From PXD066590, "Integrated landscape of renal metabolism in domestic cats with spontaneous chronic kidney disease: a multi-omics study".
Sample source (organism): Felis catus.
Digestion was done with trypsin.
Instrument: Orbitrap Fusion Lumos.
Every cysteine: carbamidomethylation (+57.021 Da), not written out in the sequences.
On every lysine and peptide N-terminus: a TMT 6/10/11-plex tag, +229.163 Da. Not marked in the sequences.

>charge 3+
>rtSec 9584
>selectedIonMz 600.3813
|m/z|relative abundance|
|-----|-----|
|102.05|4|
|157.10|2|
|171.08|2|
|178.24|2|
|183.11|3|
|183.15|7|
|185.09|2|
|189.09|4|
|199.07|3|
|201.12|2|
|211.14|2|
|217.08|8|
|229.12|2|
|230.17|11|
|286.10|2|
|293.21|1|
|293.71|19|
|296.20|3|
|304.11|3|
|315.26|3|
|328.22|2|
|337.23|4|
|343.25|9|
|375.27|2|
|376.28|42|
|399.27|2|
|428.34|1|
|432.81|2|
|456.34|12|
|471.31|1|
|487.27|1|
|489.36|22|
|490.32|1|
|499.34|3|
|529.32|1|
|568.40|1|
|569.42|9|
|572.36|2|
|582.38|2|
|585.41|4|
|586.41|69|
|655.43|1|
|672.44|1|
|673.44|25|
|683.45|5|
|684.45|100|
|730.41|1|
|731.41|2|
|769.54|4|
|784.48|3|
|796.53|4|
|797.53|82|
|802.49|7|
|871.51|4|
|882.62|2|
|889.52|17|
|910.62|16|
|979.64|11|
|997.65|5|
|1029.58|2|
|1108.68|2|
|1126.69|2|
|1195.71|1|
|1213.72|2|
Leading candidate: IILDLISESPIK, probability 0.99
Molecular formula: C78[13C]8H149N15[15N]2O23
Precursor error: -0.0 ppm
Cleavages seen: 11 of 11
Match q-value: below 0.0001
Protein match: Heterogeneous nuclear ribonucleoprotein K (HNRNPK, A0ABI7WK84)
Residues: 208-219
Species: Felis catus
Residues whose order the peaks leave open: none
Identified fragments: b4 at 684.45; b5 at 797.53; y3 at 586.41; y1 at 376.28; y4 at 673.44; y2 at 489.36; y3++ at 293.71; y6 at 889.52; b6 at 910.62; b2 at 456.34; b7-H2O at 979.64; whole tag at 230.17; b1 at 343.25; b3 at 569.42; int. SE at 217.08; y5 at 802.49; int. PI-CO at 183.15; b7 at 997.65; y4++ at 337.23; a5 at 769.54; E immonium at 102.05; int. SE-CO at 189.09; y6-H2O at 871.51; int. SES at 304.11; y5-H2O at 784.48; int. SE-H2O at 199.07; int. IS-H2O at 183.11; a1 at 315.26; int. IS at 201.12; b8-H2O at 1108.68; int. LD at 229.12; int. SP-CO at 157.10; b8 at 1126.69; int. SES-H2O at 286.10; y4-H2O++ at 328.22; int. SP at 185.09; a6 at 882.62; int. PI at 211.14; b9 at 1213.72; b9-H2O at 1195.71; y4-H2O at 655.43; a2 at 428.34; y3-H2O at 568.40